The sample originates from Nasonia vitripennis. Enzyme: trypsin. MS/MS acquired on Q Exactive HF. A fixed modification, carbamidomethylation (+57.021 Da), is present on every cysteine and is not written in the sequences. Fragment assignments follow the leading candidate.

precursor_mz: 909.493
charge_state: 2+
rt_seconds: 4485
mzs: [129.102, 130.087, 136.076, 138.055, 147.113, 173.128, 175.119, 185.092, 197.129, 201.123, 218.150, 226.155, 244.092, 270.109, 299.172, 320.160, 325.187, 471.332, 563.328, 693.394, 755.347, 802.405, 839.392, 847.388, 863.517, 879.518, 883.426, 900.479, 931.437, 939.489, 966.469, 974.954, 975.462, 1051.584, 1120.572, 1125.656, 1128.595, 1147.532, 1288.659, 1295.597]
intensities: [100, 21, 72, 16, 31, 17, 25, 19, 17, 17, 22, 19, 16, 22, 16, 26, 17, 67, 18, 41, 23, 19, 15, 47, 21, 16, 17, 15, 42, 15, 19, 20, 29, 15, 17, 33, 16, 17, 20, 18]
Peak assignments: 129.102 is y1-H2O, 136.076 is imm Y, 147.113 is y1, 218.150 is y2, 130.087 is y1-NH3, 1288.659 is b10, 201.123 is y2-NH3, 900.479 is parent-H2O++
Matches:
1. YNQILRIEEELGAAAK	uncertain, 60%
Measured neutral mass: 1816.971 Da